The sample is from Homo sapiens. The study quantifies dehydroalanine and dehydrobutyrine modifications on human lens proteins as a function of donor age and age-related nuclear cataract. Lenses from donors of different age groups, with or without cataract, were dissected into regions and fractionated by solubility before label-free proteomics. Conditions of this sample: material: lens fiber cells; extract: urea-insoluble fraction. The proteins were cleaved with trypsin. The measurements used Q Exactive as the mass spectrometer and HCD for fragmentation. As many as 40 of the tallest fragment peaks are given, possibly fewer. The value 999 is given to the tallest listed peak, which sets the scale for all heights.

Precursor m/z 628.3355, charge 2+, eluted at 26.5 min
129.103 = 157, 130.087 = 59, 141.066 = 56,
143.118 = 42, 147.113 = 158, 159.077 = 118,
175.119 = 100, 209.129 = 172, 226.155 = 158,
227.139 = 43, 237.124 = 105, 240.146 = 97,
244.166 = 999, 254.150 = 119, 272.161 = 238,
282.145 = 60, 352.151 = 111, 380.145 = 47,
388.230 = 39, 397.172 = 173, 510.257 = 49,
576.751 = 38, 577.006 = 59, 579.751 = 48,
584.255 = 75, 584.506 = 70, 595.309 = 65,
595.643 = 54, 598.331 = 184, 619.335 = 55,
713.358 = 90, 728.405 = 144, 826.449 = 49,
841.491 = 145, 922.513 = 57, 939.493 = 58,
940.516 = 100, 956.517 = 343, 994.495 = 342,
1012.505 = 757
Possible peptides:
1) E(cam)IDLVNRDPK, 35%
2) (cam)-EIDLVNRDPK, 25%
3) something unlisted, 40%
Localization is not certain.
Fragment matches, assuming the first:
129.103 = 157 (y1-H2O), 130.087 = 59 (y1-NH3), 141.066 = 56 (n/a),
143.118 = 42 (n/a), 147.113 = 158 (y1), 159.077 = 118 (a1),
175.119 = 100 (n/a), 209.129 = 172 (n/a), 226.155 = 158 (y2-H2O),
227.139 = 43 (y2-NH3), 237.124 = 105 (n/a), 240.146 = 97 (n/a),
244.166 = 999 (y2), 254.150 = 119 (n/a), 272.161 = 238 (a2),
282.145 = 60 (b2-H2O), 352.151 = 111 (n/a), 380.145 = 47 (n/a),
388.230 = 39 (n/a), 397.172 = 173 (b3-H2O), 510.257 = 49 (b4-H2O),
576.751 = 38 (n/a), 577.006 = 59 (n/a), 579.751 = 48 (n/a),
584.255 = 75 (n/a), 584.506 = 70 (n/a), 595.309 = 65 (n/a),
595.643 = 54 (n/a), 598.331 = 184 (n/a), 619.335 = 55 (precursor-H2O(2+)),
713.358 = 90 (n/a), 728.405 = 144 (y6), 826.449 = 49 (n/a),
841.491 = 145 (y7), 922.513 = 57 (n/a), 939.493 = 58 (y8-NH3),
940.516 = 100 (n/a), 956.517 = 343 (y8), 994.495 = 342 (b8-H2O),
1012.505 = 757 (b8)